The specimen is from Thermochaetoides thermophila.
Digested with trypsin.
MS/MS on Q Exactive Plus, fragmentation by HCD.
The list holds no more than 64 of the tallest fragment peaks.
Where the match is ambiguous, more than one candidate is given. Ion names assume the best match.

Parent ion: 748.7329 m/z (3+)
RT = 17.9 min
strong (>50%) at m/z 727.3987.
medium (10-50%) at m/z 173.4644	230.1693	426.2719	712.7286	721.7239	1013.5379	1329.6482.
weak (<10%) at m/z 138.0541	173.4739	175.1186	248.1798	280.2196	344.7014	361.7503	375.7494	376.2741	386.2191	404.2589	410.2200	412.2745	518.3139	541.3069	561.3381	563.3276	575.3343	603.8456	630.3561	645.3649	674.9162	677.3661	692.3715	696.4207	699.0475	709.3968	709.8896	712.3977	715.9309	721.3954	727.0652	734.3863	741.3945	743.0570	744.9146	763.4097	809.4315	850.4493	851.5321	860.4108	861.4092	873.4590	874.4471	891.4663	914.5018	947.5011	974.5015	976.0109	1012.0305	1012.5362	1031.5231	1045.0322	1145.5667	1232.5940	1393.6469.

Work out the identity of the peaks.
727.3987 (p-CH4SO³⁺), 426.2719 (b3²⁺), 230.1693 (cleaved tag), 1329.6482 (y12-CH4SO), 175.1186 (y1), 763.4097 (y6), 743.0570 (p-NH3³⁺), 603.8456 (b7²⁺), 873.4590 (y7-H2O), 891.4663 (y7), 563.3276 (y4), 575.3343 (b6²⁺), 692.3715 (y5), 375.7494 (b2²⁺), 851.5321 (b3), 1031.5231 (y9-CH4SO), 518.3139 (b5²⁺), 974.5015 (y8-CH4SO), 677.3661 (b8²⁺), 1393.6469 (y12), 1232.5940 (y11-CH4SO), 741.3945 (b9²⁺), 1145.5667 (y10-CH4SO), 874.4471 (y7-NH3)

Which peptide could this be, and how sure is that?
(+229.16)-K(+229.16)YTPSNGM(+15.99)QAEQFLR (confident)

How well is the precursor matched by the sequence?
The calculated m/z comes out at 748.7331, for an error of -0.3 ppm.